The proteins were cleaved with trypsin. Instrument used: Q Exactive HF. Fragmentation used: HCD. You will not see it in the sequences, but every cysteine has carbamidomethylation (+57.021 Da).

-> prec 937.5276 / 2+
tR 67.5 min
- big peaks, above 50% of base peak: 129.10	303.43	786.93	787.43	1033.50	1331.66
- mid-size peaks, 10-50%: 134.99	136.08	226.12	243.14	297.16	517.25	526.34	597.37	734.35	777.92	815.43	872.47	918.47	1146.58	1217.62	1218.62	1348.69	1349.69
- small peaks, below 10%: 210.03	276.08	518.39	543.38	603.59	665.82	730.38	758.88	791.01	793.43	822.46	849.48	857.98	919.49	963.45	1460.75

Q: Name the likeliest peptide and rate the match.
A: LARDYDALDIANKIGII, secure, 99%

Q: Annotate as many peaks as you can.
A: 136.08 (imm(Y)); 243.14 (internal NK); 517.25 (b9²⁺); 543.38 (y5); 730.38 (b13²⁺); 734.35 (b6); 777.92 (b14-H2O²⁺); 786.93 (b14²⁺); 787.43 (b14²⁺ M+1); 815.43 (b15²⁺); 872.47 (y16-NH3²⁺); 918.47 (b8); 1033.50 (b9); 1146.58 (b10); 1217.62 (b11); 1218.62 (b11 M+1); 1331.66 (b12)

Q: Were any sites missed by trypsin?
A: After R3 and K13; 2 in total.

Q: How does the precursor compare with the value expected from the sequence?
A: The m/z should be 937.5227 in theory, so the error is +5.2 ppm.

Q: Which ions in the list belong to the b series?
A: b6, b8, b9, b10, b11, b12, b13, b14 and b15.

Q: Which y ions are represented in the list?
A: y5.